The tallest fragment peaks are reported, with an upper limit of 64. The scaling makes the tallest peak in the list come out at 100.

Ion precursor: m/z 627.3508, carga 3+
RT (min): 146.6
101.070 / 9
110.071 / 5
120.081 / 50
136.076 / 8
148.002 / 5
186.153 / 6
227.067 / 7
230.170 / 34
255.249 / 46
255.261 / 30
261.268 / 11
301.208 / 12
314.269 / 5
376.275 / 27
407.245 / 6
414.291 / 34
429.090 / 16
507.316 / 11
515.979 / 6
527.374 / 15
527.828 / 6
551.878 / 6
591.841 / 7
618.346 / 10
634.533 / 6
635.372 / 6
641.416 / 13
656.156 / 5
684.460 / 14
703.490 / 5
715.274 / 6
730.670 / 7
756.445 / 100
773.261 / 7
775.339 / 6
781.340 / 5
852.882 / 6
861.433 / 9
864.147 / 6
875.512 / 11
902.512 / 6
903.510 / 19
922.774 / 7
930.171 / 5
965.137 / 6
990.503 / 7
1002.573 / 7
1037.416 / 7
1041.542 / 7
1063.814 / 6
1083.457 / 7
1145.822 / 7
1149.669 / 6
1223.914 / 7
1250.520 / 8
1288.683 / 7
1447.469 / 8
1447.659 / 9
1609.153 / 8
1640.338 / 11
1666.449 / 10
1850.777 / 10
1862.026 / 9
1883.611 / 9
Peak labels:
101.070 → imm Q
120.081 → imm F
230.170 → intact tag
301.208 → b1
376.275 → y1
414.291 → b2
507.316 → y2
527.374 → b3
618.346 → y3-NH3
635.372 → y3
641.416 → b4
756.445 → b5
861.433 → y5-NH3
875.512 → a6
903.510 → b6
1002.573 → b7
Proposed sequence: [TMT6plex]-ALLNDFVQDQMK[TMT6plex]
Estimated probability: 99%
Elemental formula: C78[13C]8H140N18[15N]2O24S
Monoisotopic mass: 1879.0279 Da
Error: +1.4 ppm
Bond coverage: 10 of 11
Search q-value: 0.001
Protein match: UDP-glucuronosyltransferase (A0A3Q2CS43)
Protein positions: 90-101
Observed mass: 1879.031 Da

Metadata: Material from Cyprinodon variegatus was analysed. Sample details: run type: fraction series; material: liver; sex: male; TMT mix: 5 ethinyl estradiol 100 ng/L pools and 5 solvent control (DMSO) pools; time: 7 days exposure. Enzymatic digestion was performed using trypsin. The data come from LTQ Orbitrap Elite.